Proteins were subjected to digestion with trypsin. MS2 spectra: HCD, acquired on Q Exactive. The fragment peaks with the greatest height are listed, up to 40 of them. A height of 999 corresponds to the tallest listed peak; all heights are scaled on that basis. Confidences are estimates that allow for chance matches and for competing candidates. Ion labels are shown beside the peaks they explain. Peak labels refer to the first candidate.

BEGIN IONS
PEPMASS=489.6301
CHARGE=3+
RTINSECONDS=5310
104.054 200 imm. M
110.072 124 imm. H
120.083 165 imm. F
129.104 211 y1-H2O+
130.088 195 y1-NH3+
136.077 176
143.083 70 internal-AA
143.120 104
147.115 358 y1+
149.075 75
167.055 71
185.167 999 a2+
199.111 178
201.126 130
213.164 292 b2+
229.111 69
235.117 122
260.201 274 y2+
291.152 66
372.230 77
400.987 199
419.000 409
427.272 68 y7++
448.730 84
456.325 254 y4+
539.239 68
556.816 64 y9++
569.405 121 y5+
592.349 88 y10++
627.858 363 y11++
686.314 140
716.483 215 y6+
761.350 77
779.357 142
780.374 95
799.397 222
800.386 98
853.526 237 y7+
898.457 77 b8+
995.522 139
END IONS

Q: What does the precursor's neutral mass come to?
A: Neutral mass: 1465.868 Da; formula: (m/z − 1.00728) × 3.

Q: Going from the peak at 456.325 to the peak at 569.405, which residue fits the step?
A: A gap of 113.080 fits leucine or isoleucine (L/I), residue mass 113.084.

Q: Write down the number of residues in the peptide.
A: Its length is 13 residues.

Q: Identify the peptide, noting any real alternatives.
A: LVAAMQHFLPVLK (very high, 99%)